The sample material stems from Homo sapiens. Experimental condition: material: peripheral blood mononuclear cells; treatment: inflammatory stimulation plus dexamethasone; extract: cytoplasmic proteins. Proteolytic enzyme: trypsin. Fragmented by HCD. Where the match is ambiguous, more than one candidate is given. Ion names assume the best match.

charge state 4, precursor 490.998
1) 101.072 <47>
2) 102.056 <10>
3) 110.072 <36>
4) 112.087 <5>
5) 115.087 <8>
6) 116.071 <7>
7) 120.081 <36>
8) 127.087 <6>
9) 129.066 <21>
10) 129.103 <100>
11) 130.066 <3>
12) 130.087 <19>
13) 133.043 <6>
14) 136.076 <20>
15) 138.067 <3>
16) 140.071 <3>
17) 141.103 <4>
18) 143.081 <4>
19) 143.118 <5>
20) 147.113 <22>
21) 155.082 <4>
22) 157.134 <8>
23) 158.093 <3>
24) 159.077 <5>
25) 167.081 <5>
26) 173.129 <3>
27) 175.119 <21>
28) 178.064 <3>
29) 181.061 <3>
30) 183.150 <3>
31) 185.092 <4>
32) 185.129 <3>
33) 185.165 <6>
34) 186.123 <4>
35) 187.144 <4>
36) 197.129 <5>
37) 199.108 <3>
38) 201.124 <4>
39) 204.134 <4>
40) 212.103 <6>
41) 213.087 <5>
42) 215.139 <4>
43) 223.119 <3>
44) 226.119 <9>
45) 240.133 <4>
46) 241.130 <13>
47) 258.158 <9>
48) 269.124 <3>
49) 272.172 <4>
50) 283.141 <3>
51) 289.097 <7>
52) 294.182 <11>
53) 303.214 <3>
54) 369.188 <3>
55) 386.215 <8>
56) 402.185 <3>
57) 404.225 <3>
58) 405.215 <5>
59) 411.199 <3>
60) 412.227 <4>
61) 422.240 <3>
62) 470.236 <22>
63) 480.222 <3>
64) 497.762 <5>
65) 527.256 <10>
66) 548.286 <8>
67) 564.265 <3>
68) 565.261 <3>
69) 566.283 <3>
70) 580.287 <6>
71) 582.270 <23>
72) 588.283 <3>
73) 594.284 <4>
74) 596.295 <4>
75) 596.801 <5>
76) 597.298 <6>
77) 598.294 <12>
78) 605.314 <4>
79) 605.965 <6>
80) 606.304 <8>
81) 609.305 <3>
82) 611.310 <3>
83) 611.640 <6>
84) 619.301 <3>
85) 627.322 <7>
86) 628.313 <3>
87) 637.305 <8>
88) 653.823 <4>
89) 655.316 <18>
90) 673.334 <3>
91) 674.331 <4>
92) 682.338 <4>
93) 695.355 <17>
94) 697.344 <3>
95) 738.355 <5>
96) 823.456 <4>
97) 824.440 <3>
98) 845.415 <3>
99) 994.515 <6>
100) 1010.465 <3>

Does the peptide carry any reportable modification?
Yes, modified as follows: deamidation on N6 and carbamidomethylation on C15.

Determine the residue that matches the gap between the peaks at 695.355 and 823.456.
gap=128.101; residue=lysine (K); residue mass=128.095

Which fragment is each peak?
147.113	y1 +K
294.182	y2 +F
422.240	y3 +Q
582.270	y4 +C(+57.02)
695.355	y5 +I
823.456	y6 +K
412.227	y6 2+
994.515	y8 +GN
497.762	y8 2+
548.286	y9 2+ +T
682.338	y12 2+ +GPN
611.640	y16 3+
129.066	b2 +GA
386.215	b4 +TR
598.294	b6 +PN(+0.98)
655.316	b7 +G
129.103	y1-H2O
130.087	y1-NH3
405.215	y3-NH3
564.265	y4-H2O
596.295	y10-H2O 2+
596.801	y10-NH3 2+
673.334	y12-H2O 2+
212.103	b3-H2O
369.188	b4-NH3
580.287	b6-H2O
637.305	b7-H2O
101.072	a2
627.322	a7
269.124	int GPN
470.236	int TRPN(+0.98)
112.087	imm(R-NH3)
120.081	imm(F)
133.043	imm(C(cam))
597.298	y10-NH3 2+ isotope

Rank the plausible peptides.
1. GATRPN(+0.98)GPNTGNKIC(+57.02)QFK | very strong

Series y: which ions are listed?
y1, y2, y3, y4, y5, y6, y8, y9, y12 and y16.

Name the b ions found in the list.
b2, b4, b6 and b7.